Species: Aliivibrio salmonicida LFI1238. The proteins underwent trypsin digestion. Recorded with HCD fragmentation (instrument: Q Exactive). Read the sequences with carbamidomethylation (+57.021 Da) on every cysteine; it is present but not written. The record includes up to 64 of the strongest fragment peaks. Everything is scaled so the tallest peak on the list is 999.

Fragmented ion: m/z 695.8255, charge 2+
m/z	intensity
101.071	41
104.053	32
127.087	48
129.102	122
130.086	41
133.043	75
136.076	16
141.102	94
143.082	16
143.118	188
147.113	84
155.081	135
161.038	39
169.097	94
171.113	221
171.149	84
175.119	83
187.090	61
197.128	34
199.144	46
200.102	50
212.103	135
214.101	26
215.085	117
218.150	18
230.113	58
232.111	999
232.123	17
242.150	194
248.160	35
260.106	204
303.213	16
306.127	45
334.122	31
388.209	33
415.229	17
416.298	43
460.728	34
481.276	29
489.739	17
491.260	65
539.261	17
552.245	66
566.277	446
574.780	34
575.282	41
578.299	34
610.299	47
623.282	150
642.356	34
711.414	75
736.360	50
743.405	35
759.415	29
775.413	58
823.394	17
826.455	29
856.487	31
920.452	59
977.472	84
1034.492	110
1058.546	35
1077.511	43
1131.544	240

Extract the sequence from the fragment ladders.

The neutral mass is 1389.636 Da for the 2+ precursor at m/z 695.8255.

y fragments, read from the C-terminus, starting with one water and one proton (19.018):
y1 147.113: +128.095 = K
y2 218.150: +71.037 = A
y ion 552.245: +334.095 = an unread stretch
y ion 623.282: +71.037 = A
y ion 736.360: +113.078 = L/I
y ion 823.394: +87.034 = S
y ion 920.452: +97.058 = P
y ion 977.472: +57.020 = G
y ion 1034.492: +57.020 = G
y ion 1131.544: +97.052 = P
How far from the last y ion to MH+? 259.10 = maybe C(+57.02) + V, or M + Q; order not shown

So far the sequence reads [259.10]PGGPSLA[334.095]AK, with masses in place of the unread parts. Read L as L or I.

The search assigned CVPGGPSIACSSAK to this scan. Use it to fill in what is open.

Gap 259.10 -> C[+57.0215]V (259.099)
Gap 334.095 -> C[+57.0215]SS (334.095)
The whole peptide comes to 1389.638 Da, against 1389.636 measured.

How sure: confident
Interpreted peaks:
m/z 232.111: a2
m/z 566.277: y12++
m/z 1131.544: y12
m/z 260.106: b2
m/z 623.282: y6
m/z 212.103: int. PGG
m/z 155.081: int. PG
m/z 129.102: y1-H2O
m/z 1034.492: y11
m/z 977.472: y10
m/z 147.113: y1
m/z 133.043: a1
m/z 552.245: y5
m/z 920.452: y9
m/z 736.360: y7
m/z 127.087: int. PG-CO
m/z 130.086: y1-NH3
m/z 460.728: y9++
m/z 197.128: int. VP
m/z 218.150: y2
m/z 823.394: y8
Probable co-eluting peptide: AVAAGMNPM[+15.9949]DLKR [z=2] - b2 171.113, y1 175.119, b3 242.150, y2 303.213, y3 416.298, y6 775.413, y9 1077.511